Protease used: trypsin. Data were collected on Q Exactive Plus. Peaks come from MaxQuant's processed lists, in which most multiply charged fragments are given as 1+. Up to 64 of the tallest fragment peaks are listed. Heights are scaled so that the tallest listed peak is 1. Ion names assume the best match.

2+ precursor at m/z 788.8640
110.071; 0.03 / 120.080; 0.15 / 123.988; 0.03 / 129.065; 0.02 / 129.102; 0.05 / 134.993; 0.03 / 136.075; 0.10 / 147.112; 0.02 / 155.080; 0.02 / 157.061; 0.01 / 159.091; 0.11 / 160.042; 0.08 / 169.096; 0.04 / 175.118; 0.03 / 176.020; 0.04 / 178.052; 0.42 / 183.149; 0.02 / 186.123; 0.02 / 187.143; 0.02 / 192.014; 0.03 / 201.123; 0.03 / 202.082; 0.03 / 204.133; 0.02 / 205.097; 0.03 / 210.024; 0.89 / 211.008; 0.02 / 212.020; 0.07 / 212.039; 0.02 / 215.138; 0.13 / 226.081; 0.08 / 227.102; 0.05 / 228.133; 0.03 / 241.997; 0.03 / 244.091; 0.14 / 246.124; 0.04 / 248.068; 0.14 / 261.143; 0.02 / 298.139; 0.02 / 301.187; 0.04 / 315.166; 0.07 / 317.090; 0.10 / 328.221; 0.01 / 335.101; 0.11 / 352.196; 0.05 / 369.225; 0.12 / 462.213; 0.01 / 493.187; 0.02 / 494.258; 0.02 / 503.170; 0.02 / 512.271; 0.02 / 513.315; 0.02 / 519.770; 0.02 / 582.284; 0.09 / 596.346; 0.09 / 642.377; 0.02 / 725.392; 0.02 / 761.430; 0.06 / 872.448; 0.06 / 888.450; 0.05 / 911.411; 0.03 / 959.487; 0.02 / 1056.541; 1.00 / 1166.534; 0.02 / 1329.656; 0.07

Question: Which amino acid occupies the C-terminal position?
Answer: R (arginine).

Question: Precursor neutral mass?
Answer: The neutral mass is 1575.713 Da, from (m/z − 1.00728) × 2.

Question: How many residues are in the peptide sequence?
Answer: Its length is 14 residues.

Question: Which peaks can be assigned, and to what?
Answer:
175.118,y1
369.225,y3
596.346,y6
725.392,y7
888.450,y8
959.487,y9
1056.541,y10
1329.656,y12
248.068,b2
335.101,b3
352.196,y3-17
519.770,y10-18^2
317.090,b3-18
503.170,b4-18
226.081,internal-EGG-18
228.133,internal-GGL
244.091,internal-EGG
136.075,imm(Y)
159.091,imm(W)

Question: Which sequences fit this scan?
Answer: SC[Carbamidomethyl]SWPAYEGGLPPR
Match confidence: almost certain, 99%
Also possible: none close